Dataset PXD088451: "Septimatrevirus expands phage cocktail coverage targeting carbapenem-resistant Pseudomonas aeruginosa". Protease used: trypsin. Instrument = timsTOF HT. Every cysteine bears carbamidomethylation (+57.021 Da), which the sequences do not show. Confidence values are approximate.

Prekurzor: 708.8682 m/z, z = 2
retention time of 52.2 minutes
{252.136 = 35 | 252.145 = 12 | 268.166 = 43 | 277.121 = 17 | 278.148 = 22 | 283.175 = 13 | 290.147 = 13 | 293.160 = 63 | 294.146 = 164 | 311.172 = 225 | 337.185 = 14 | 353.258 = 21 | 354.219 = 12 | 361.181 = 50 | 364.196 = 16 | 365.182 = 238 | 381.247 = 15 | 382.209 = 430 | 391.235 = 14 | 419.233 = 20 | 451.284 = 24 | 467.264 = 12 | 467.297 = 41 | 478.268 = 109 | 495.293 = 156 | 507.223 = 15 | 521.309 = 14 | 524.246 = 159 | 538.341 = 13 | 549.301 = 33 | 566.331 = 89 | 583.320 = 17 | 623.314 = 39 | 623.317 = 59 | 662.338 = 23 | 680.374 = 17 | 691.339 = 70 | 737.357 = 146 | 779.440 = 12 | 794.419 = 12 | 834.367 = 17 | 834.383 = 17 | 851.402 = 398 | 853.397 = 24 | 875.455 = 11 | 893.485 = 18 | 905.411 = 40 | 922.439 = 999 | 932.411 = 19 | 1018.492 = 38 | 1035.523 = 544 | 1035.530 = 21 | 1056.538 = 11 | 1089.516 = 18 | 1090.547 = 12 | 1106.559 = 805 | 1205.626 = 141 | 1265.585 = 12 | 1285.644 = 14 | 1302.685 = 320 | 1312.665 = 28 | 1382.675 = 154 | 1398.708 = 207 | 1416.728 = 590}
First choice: NPVAIANNVYADR
Confidence in the match: 99%
Modifications: none
Formula: C61H97N19O20
Mass error: +4.3 ppm
Source protein: Endolysin (A0A6M4B769)
Measured neutral mass: 1415.722 Da
Stretches of unproven order: D12-R13
Fragment assignments: 268.166 -> int. PVA, 283.175 -> a3, 290.147 -> y2, 293.160 -> b3-H2O, 294.146 -> b3-NH3, 311.172 -> b3, 361.181 -> y3, 364.196 -> b4-H2O, 365.182 -> b4-NH3, 381.247 -> int. PVAI, 382.209 -> b4, 467.297 -> a5, 478.268 -> b5-NH3, 495.293 -> b5, 507.223 -> y4-NH3, 524.246 -> y4, 549.301 -> b6-NH3, 566.331 -> b6, 623.314 -> y5, 680.374 -> b7, 737.357 -> y6, 794.419 -> b8, 834.367 -> y7-NH3, 851.402 -> y7, 893.485 -> b9, 905.411 -> y8-NH3, 922.439 -> y8, 1018.492 -> y9-NH3, 1035.523 -> y9, 1106.559 -> y10, 1205.626 -> y11, 1285.644 -> y12-NH3, 1302.685 -> y12, 1416.728 -> precursor